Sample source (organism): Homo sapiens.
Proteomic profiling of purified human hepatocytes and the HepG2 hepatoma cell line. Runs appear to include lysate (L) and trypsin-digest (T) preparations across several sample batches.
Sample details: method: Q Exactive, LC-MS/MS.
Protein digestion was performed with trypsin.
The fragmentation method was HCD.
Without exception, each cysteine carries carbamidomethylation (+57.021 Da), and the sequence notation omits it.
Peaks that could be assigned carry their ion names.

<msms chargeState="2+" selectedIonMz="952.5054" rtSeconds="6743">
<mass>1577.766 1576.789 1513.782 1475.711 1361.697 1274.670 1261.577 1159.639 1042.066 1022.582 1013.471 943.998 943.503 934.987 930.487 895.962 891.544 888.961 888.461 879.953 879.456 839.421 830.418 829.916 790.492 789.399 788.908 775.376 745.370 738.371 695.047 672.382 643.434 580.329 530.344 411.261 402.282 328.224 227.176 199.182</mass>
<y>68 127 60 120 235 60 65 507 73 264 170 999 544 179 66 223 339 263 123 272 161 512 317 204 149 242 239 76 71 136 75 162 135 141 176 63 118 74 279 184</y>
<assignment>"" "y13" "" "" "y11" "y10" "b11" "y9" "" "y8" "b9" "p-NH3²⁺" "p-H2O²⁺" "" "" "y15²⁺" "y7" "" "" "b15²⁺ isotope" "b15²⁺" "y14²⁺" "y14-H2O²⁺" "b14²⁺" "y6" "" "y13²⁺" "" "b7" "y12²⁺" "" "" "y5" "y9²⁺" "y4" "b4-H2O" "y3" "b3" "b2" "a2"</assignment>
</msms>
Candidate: LLTTNSDHMTFLQRVK
Confidence in the match: almost certain, 99%
PTMs: none
Chemical formula: C83H138N24O25S
Bonds covered: 15 of 15